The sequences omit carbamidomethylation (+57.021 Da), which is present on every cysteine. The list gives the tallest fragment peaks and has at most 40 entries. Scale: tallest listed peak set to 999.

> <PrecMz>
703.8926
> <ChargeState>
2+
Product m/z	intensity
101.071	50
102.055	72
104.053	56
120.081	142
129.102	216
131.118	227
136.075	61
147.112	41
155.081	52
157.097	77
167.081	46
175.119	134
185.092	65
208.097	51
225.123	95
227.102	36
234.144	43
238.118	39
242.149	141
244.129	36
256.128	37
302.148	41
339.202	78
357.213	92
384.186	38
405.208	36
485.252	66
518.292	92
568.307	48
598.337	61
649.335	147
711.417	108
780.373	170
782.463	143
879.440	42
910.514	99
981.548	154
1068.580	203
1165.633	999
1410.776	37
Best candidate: LQPSAQALIYFR [99%]
Modified residues: none | Chemical formula: C66H103N17O17 | Calculated mass: 1405.7718 Da | Explained intensity: 63% | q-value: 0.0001 | Source protein: Telomerase protein component 1 (TEP1, Q99973) | Taxon: Homo sapiens | Stretches of unproven order: L1-Q2, Q6-A7, Y10-F11
Fragment ions: 1165.633 (y(10)), 1068.580 (y(9)), 981.548 (y(8)), 120.081 (F immonium), 242.149 (b(2)), 175.119 (y(1)), 711.417 (y(5)), 910.514 (y(7)), 225.123 (b(2)-17), 339.202 (b(3)), 157.097 (int PS-28), 485.252 (y(3)), 185.092 (int PS), 136.075 (Y immonium), 598.337 (y(4)), 101.071 (Q immonium), 568.307 (int PSAQAL), 167.081 (int PS-18), 238.118 (int PSA-18), 384.186 (int QPSA), 256.128 (int PSA)

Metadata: The sample comes from Homo sapiens. The digesting enzyme was trypsin. MS used: Q Exactive. Peaks come from MaxQuant's processed lists, in which most multiply charged fragments are given as 1+.